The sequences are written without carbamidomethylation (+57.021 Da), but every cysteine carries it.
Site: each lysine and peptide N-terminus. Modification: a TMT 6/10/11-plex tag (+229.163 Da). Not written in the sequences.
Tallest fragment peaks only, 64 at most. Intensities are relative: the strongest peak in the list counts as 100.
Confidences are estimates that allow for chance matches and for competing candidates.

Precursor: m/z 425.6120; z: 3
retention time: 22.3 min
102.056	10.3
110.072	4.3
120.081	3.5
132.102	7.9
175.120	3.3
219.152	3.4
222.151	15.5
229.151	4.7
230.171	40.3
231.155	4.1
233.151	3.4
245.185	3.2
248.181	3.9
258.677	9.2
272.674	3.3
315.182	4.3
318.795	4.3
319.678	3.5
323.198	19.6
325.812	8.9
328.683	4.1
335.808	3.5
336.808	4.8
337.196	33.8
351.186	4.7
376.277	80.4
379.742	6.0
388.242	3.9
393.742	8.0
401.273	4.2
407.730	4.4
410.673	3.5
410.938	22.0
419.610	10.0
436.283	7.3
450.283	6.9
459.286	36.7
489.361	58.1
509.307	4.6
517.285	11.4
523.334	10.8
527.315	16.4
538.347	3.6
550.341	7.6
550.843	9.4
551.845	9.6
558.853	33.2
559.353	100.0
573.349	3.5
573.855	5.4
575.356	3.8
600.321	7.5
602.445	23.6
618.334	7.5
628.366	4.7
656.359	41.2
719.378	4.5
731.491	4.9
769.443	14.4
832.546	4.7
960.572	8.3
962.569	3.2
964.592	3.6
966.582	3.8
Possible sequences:
* GRTELLK [0.65]
* GRTEILK [0.30]
I/L variants: identical fragment masses.
Neutral mass: 1273.814 Da
Ions assigned for the first candidate:
376.277,y1
489.361,y2
656.359,b4-17
230.171,cleaved tag
337.196,b4^2+
602.445,y3
527.315,b3-17
222.151,b2^2+
769.443,b5-17
102.056,E immonium
419.610,prec-18^3+
393.742,b5^2+
450.283,b6^2+
731.491,y4
328.683,b4-17^2+
272.674,b3^2+
245.185,y2^2+

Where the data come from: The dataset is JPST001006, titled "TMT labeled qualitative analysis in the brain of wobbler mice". Source organism: Mus musculus. The study compares brain proteomes of wobbler mice, a model of amyotrophic lateral sclerosis (ALS), with wild-type littermates. Samples were TMT-labelled, pooled and fractionated at high pH; each run is one fraction of the pooled mixture. Recorded for this sample: material: brain; tmt mix: wobbler and wild type; fraction: 12. Digestion enzyme: trypsin. The instrument was Q Exactive.